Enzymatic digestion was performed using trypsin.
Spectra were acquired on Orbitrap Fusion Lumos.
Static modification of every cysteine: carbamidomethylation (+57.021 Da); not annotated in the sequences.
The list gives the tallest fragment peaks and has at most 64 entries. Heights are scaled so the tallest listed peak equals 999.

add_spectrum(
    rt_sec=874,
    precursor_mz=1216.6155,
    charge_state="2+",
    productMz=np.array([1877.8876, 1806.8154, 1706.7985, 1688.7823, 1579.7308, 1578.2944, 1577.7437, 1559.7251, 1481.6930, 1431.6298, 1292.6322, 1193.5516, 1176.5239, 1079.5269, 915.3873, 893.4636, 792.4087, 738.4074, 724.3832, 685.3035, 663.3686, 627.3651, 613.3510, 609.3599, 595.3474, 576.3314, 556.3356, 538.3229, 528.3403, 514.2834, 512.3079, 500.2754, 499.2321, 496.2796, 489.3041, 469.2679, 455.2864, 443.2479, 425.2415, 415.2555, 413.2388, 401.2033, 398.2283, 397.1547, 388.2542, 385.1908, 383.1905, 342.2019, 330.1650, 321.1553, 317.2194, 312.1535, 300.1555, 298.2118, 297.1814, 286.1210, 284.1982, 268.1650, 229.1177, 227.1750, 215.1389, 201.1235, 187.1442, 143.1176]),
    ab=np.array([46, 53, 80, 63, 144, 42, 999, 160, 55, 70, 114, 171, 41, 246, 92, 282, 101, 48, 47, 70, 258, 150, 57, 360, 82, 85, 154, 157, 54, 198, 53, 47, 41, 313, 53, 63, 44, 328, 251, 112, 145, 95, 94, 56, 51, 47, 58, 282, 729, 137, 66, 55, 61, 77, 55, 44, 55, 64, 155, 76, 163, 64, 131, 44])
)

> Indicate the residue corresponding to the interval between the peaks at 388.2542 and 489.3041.
The difference is 101.0499, which corresponds to threonine (T), residue mass 101.0477.

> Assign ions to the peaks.
* 187.14 = a2
* 201.12 = int LD-CO
* 215.14 = b2
* 227.18 = int LL
* 229.12 = int LD
* 284.20 = int LAV
* 286.12 = int PGM
* 298.21 = int LLA
* 300.16 = int AVE
* 312.15 = b3-H2O
* 317.22 = y3
* 330.17 = b3
* 342.20 = int LDL
* 383.19 = int VEPG
* 385.19 = int PGMV
* 388.25 = y4
* 413.24 = int DLLA
* 415.26 = a4
* 425.24 = b4-H2O
* 443.25 = b4
* 455.29 = int LDLL
* 489.30 = y5
* 499.23 = int PGMVN
* 528.34 = a5
* 538.32 = b5-H2O
* 556.34 = b5
* 576.33 = y6
* 609.36 = b6-H2O
* 627.37 = b6
* 663.37 = y7
* 792.41 = y8
* 893.46 = y9
* 1079.53 = y11
* 1176.52 = y12-NH3
* 1193.55 = y12
* 1292.63 = y13
* 1559.73 = y16-H2O
* 1577.74 = y16
* 1688.78 = y17-H2O
* 1706.80 = y17

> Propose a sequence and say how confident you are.
TLDLLAVEPGMVNGETESSTAGLK (prob. 0.99)

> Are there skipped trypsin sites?
There are none.